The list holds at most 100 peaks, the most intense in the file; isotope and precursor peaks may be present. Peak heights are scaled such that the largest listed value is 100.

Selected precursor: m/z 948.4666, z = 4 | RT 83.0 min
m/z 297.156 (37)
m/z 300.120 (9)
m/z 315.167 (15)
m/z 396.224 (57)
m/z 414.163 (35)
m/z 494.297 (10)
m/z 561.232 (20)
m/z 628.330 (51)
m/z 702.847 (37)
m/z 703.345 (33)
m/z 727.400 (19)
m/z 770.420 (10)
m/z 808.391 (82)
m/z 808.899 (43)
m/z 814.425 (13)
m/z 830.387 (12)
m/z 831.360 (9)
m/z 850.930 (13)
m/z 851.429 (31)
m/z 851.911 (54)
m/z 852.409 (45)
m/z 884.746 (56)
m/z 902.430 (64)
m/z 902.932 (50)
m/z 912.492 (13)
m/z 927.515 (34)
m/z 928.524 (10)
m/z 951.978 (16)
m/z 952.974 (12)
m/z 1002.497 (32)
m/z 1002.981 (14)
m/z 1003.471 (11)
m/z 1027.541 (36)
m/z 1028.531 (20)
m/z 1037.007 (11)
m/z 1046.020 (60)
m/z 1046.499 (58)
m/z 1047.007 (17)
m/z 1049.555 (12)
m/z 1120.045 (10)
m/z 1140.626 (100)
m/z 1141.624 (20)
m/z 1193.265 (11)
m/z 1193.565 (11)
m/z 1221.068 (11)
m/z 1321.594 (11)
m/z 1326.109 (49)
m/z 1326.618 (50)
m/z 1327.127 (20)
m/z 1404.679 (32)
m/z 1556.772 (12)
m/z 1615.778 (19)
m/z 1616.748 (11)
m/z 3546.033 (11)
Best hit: NVTVVKEQELPDSNFSTVTSPNPEEHAAFEYAIK - probable
Modified residues: none
Molecular formula: C168H256N42O58
Precursor error: -0.0 ppm
Share of listed intensity explained: 71%
Bonds covered: 15 of 33
Neutral mass: 3789.837 Da
Fragment annotation: y4 494.30; y6 770.42; y8 912.49; y9 1049.56; y12 1404.68; y12^2 702.85; y14 1615.78; y14^2 808.39; y15^2 851.91; y16^2 902.43; y17^2 951.98; y18^2 1002.50; y19^2 1046.02; y24^2 1326.11; y32^3 1193.27; b3 315.17; b9 1027.54; b10 1140.63; b15^2 850.93; y19-H2O^2 1037.01; b3-H2O 297.16; b4-H2O 396.22; int PDS 300.12; int PDSN 414.16; int PDSNF 561.23; y12^2 isotope 703.35; y14^2 isotope 808.90; y15^2 isotope 852.41; y16^2 isotope 902.93; b10 isotope 1141.62; y24^2 isotope 1326.62; y24^2 2nd isotope 1327.13

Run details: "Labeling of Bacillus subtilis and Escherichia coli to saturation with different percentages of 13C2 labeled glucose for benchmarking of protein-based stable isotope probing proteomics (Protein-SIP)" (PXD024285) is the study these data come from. Species in the dataset: Escherichia coli and Bacillus subtilis subsp. subtilis 6051-HGW. Recorded for this sample: strain: ATCC 6051; material: cells; medium: Bacillus minimal medium with glucose; treatment: glucose-2-13C labeling; dose: 0% 13C2 glucose (natural abundance). Proteolytic enzyme: trypsin. Measured on Q Exactive Plus (HCD).